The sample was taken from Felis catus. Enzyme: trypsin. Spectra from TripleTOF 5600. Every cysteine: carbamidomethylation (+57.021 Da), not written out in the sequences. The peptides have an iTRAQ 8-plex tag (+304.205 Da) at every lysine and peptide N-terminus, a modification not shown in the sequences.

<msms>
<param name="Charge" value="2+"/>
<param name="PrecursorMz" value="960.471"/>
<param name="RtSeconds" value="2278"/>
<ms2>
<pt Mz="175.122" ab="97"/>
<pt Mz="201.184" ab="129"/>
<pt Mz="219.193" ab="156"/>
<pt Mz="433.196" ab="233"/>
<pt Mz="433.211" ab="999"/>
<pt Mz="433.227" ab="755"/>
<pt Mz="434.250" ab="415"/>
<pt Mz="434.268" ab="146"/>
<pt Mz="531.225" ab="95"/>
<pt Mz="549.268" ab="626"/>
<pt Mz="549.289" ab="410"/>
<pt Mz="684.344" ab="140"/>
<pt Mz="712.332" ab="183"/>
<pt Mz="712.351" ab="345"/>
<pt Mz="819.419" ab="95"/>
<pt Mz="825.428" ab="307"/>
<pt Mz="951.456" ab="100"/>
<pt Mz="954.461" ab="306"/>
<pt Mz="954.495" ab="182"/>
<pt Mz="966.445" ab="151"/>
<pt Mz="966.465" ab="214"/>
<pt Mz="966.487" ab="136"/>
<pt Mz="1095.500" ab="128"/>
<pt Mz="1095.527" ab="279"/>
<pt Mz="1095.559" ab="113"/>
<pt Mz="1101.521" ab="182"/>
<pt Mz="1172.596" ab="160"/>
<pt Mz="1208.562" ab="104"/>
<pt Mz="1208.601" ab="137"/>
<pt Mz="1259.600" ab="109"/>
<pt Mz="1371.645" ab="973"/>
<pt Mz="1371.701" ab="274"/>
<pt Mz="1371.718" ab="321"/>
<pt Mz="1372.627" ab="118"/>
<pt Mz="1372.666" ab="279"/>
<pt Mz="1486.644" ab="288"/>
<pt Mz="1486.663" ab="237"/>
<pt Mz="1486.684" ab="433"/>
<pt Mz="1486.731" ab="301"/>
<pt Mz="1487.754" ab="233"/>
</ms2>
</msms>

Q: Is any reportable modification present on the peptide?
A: The answer is no.

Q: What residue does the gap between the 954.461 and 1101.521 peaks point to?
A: For a gap of 147.060, the match is phenylalanine (F), with residue mass 147.068.

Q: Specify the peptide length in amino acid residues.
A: 14 residues long.

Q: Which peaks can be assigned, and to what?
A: 175.122: y1 +R, 433.211: y4 +GSN, 966.465: y9, 1095.500: y10 +E, 1208.601: y11 +I, 1371.645: y12 +Y, 1486.684: y13 +D, 434.250: b1 +E, 549.289: b2 +D, 712.351: b3 +Y, 825.428: b4 +I, 954.461: b5 +E, 1101.521: b6 +F, 1172.596: b7 +A, 1259.600: b8 +S, 531.225: y5-NH3, 684.344: a3, 951.456: precursor-H2O^2+

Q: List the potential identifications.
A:
1. EDYIEFASLDGSNR - very high